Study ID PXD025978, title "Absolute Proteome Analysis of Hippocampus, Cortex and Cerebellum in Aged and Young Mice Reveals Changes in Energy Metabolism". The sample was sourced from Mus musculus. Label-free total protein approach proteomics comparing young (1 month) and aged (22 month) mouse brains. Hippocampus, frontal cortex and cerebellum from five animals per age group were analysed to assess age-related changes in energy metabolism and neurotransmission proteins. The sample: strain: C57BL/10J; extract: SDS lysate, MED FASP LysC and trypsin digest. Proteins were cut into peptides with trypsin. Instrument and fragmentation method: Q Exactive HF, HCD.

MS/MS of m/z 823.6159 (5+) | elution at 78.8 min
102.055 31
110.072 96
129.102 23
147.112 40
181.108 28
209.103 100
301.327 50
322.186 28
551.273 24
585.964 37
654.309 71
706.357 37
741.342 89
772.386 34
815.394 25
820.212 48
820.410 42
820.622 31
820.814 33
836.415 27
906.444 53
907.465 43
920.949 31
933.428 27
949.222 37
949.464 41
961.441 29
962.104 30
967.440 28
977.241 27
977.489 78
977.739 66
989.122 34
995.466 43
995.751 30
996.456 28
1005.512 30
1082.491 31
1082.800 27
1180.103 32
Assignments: 102.055 [imm E] | 110.072 [imm H] | 129.102 [y1-18] | 147.112 [y1] | 181.108 [a2] | 209.103 [b2] | 322.186 [b3] | 551.273 [y10^2+] | 585.964 [b16^3+] | 820.212 [parent-17^5+] | 820.410 [parent-17^5+ isotope] | 836.415 [y7] | 1005.512 [b19-17^2+] | 1180.103 [y21^2+]
Top candidate: HALLEADVAAHQDRIDGITIQARQFQDAGHFDAENIK
Posterior probability: 0.60
Close rivals: nothing close
Precursor neutral mass: 4113.043 Da